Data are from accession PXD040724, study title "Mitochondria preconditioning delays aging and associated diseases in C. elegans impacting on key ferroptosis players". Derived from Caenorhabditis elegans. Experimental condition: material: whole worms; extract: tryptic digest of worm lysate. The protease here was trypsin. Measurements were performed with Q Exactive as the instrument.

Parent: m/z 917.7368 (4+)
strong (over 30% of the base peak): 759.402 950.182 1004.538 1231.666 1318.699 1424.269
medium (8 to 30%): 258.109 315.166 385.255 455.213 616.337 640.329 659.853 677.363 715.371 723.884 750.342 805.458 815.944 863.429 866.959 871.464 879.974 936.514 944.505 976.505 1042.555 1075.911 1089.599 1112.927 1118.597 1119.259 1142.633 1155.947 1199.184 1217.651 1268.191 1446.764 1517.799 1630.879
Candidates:
1. SVQETLYPSEHIADLLIQLAQSPLSEKYEPLR - 0.90
Mods: none
Error: +1.0 ppm
Bond coverage: 14 of 31
Fragment ions:
258.109	int. QE
315.166	b(3)
385.255	y(3)
616.337	y(10)^2
640.329	b(6)-18
659.853	y(11)^2
677.363	y(5)
715.371	y(12)-17^2
723.884	y(12)^2
759.402	y(13)^2
805.458	y(6)
815.944	y(14)^2
871.464	y(15)-17^2
879.974	y(15)^2
936.514	y(16)^2
1118.597	y(29)^3
1142.633	y(20)^2
1199.184	y(21)^2
1231.666	y(10)
1318.699	y(11)
1424.269	y(25)^2
1446.764	y(12)
1517.799	y(13)
1630.879	y(14)